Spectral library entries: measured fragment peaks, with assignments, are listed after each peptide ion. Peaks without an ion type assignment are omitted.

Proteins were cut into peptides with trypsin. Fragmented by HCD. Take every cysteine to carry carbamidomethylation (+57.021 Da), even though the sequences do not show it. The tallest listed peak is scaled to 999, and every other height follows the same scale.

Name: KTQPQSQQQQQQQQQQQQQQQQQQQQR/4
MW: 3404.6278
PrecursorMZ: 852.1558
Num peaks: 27
175.119 702 y1
303.177 749 y2
385.182 657 internal-QQQ
431.235 864 y3
441.209 387 internal-QPQS
455.224 342 b8-NH3^2
513.241 623 internal-QQQQ
559.294 948 y4
569.265 400 internal-PQSQQ
655.809 361 y10-NH3^2
670.319 600 y5-NH3
687.353 921 y5
697.327 397 internal-PQSQQQ
798.378 608 y6-NH3
815.408 999 y6
911.932 342 b15^2
926.436 519 y7-NH3
943.472 944 y7
984.464 527 y15^2
1054.491 400 y8-NH3
1071.524 457 y8
1112.525 353 y17^2
1113.027 576 y17^2 M+1
1182.558 506 y9-NH3
1199.585 631 y9
1310.611 333 y10-NH3
1327.642 348 y10
Certainty: 90%